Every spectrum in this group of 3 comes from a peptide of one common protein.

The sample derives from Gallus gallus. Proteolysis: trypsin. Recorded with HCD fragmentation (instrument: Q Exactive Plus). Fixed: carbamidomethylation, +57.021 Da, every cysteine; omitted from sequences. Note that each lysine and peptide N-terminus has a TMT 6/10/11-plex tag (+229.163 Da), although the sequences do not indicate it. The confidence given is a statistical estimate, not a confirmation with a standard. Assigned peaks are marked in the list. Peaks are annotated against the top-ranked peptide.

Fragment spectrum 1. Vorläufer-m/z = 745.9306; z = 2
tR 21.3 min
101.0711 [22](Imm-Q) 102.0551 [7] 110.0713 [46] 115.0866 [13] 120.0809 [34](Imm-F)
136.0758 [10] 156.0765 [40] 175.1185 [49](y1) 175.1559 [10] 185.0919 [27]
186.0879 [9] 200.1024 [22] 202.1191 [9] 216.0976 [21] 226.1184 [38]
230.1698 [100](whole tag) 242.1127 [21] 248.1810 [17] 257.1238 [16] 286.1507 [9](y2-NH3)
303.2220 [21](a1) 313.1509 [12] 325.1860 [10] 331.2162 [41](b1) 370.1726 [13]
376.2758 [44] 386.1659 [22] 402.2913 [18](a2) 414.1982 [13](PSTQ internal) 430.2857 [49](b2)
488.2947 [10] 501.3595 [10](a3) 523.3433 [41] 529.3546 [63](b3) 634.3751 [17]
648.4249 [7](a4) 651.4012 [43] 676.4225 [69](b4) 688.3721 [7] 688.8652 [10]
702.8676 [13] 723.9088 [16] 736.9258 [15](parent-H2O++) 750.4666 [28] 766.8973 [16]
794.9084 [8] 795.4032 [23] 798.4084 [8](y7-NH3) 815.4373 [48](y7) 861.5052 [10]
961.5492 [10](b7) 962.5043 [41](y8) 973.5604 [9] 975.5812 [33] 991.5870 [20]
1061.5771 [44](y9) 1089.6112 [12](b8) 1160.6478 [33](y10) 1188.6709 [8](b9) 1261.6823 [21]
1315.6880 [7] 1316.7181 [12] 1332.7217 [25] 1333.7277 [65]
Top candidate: TVVFPSTQVQR (prob. 0.99)

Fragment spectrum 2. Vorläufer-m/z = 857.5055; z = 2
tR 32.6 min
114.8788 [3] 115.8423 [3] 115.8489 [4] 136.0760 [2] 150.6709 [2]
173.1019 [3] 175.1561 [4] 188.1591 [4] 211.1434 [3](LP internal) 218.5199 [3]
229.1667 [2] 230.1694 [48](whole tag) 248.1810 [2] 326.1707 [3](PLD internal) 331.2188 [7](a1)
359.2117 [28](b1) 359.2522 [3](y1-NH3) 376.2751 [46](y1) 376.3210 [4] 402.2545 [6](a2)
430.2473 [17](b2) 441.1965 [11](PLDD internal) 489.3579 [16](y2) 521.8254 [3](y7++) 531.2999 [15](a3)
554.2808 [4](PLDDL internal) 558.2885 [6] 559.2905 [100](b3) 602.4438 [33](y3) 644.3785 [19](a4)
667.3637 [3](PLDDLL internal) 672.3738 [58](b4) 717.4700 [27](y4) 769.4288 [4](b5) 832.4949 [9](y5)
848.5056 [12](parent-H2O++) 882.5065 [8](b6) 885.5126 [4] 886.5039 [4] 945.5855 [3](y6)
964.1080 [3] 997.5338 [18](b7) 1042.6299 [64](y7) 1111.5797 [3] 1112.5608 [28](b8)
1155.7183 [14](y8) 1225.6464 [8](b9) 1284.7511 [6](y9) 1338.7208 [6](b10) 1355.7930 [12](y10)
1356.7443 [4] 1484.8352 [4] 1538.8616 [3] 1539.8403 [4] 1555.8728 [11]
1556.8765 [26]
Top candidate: EAELPLDDLLK (prob. 0.99)

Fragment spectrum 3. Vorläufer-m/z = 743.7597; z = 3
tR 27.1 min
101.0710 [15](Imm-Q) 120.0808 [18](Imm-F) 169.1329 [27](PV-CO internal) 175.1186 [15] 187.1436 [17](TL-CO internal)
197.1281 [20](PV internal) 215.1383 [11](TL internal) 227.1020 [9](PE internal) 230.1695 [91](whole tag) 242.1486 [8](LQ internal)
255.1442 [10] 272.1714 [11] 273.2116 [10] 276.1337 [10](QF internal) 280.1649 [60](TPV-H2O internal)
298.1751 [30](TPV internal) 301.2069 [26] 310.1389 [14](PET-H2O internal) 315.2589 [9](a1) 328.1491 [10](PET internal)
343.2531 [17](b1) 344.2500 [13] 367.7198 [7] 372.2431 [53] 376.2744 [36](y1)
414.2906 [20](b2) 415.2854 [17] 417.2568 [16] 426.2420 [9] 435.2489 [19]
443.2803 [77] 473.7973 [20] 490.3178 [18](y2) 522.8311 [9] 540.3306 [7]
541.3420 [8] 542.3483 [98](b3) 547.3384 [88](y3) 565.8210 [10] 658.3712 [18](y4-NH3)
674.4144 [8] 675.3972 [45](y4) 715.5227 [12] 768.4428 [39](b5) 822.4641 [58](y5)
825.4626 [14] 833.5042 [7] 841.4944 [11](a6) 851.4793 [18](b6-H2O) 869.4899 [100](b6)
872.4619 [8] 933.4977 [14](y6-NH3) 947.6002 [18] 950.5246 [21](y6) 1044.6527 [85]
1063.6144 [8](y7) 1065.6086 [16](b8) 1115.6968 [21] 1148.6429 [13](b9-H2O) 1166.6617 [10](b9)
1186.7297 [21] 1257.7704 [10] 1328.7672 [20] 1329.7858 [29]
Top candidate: IAQPETPVTLQFQGNK (prob. 0.99)
Likely co-fragmented peptide: AAAPPPVLVAVPR (2+, m/z 743.97): y1 175.1186, y2 272.1714, b2 372.2431, b3 443.2803, b4 540.3306, y5 541.3420, b7 833.5042, y9 947.6002, y10 1044.6527, y11 1115.6968, y12 1186.7297

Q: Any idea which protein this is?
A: E1A binding protein p400 (EP400, A0A8V0ZHD2).